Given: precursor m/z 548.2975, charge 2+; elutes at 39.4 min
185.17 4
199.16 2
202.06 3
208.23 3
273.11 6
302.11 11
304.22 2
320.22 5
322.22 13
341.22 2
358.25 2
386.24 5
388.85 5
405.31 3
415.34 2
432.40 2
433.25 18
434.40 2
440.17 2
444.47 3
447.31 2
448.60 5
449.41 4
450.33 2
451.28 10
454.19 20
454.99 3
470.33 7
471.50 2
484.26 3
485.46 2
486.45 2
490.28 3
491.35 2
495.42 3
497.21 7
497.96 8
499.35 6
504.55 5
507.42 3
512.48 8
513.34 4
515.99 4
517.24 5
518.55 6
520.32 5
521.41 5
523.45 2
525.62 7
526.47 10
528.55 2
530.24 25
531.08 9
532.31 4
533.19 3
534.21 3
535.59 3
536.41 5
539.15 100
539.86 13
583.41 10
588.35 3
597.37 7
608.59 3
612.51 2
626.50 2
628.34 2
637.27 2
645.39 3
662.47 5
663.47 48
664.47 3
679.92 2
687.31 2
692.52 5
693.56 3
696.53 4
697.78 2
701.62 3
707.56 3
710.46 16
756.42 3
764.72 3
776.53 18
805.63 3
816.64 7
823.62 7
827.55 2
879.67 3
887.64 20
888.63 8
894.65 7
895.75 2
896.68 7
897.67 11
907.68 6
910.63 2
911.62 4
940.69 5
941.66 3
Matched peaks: y1 = 185.17, b3-H2O = 302.11, y2-H2O = 304.22, b3 = 320.22, y2 = 322.22, b4 = 433.25, b4 isotope = 434.40, y3 = 451.28, y7 2+ = 454.19, precursor-H2O 2+ = 539.15, y5 = 663.47, y5 isotope = 664.47, b7-H2O = 756.42, y6 = 776.53
Sequence: STMIIVEHR(+10.01)
ID confidence: firm, 99%
Competing matches: none in contention
Modifications: a heavy SILAC label on R9
Elemental formula: C40[13C]6H80N10[15N]4O14S
Calculated monoisotopic mass: 1094.5782 Da
Intensity explained: 38%
Organism: Staphylococcus aureus
Observed mass: 1094.580 Da

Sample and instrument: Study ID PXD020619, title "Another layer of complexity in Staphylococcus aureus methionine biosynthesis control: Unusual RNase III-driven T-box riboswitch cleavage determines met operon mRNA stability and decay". Source species: Staphylococcus aureus subsp. aureus str. Newman. The protease here was trypsin. Fragmented by CID. Fragment tolerance: 0.5 m/z.